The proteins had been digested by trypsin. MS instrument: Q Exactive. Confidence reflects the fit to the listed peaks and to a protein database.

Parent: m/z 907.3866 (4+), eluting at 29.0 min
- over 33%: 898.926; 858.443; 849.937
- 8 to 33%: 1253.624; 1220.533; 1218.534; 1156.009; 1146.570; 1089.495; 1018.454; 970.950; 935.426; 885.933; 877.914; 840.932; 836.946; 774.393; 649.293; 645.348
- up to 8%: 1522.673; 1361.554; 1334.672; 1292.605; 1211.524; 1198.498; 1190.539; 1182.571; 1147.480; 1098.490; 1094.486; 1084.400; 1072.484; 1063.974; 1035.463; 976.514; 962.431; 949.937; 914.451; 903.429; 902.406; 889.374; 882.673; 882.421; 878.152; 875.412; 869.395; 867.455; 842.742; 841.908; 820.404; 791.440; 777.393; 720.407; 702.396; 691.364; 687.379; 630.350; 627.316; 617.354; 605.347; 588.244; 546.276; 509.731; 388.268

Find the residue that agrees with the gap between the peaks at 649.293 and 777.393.
Observed difference: 128.100. Matching residue: lysine (K). Residue mass: 128.095.

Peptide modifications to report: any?
Yes. Present: phosphorylation on S12.

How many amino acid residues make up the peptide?
31 residues.

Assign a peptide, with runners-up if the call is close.
FRNQVEEDAEDS[Phospho]GEADDEEKPEIHKPGQNSF
Match probability: 99%

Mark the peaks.
y6 649.293, y7 777.393, y8 914.451, y11 1253.624, y11++ 627.316, y12++ 691.364, y14++ 820.404, y15++ 877.914, y16++ 935.426, y17++ 970.950, y18++ 1035.463, y19++ 1063.974, y20++ 1147.480, b4 546.276, b5 645.348, b6 774.393, b7 903.429, b8 1018.454, b8++ 509.731, b9 1089.495, b10 1218.534, y15-NH3++ 869.395, y17-NH3++ 962.431, y20-H3PO4++ 1098.490, y21-H3PO4++ 1156.009, y22-H3PO4++ 1220.533, a5 617.354, a10 1190.539, int. PEIHKP 702.396

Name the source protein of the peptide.
WD repeat and HMG-box DNA-binding protein 1 (WDHD1, O75717), residues 857 to 887.

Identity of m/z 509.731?
The peak at m/z 509.731 is b8++: the first 8 residues (FRNQVEED), charge 2+.

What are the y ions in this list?
y6, y7, y8, y11, y12, y14, y15, y16, y17, y18, y19 and y20.

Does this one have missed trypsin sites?
Uncut after R2; total 1.